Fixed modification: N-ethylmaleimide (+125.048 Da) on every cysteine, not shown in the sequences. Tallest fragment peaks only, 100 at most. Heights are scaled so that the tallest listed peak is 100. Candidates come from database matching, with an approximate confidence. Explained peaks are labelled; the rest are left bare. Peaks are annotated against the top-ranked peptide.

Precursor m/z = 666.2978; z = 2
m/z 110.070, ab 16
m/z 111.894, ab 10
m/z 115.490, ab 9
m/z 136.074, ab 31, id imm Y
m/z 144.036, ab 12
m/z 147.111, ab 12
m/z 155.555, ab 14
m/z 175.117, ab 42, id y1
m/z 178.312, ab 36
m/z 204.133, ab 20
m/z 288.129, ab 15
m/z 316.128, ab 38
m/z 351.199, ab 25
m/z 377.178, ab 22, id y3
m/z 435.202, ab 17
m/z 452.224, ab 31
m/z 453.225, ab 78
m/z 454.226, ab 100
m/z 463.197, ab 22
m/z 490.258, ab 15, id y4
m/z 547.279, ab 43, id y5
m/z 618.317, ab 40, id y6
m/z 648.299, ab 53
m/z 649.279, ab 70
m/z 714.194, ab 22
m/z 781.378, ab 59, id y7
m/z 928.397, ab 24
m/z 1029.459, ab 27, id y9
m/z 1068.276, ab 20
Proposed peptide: SGGTTM[Oxidation]YAGISDR
Assignment confidence: 0.99
Other contenders: -
PTMs: oxidation on M6
Theoretical neutral mass: 1330.5823 Da
Order not fixed by the main ion series: S1-T4, T5-M6, S11-D12

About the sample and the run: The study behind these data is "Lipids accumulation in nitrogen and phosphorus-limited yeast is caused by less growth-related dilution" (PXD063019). Species listed for the study: Yarrowia lipolytica and Rhodotorula toruloides. Sample details: strain: IFO0880; material: cells; method: label-free data-dependent acquisition, Orbitrap Fusion Lumos. Digestion enzyme: trypsin. Fragmented using HCD.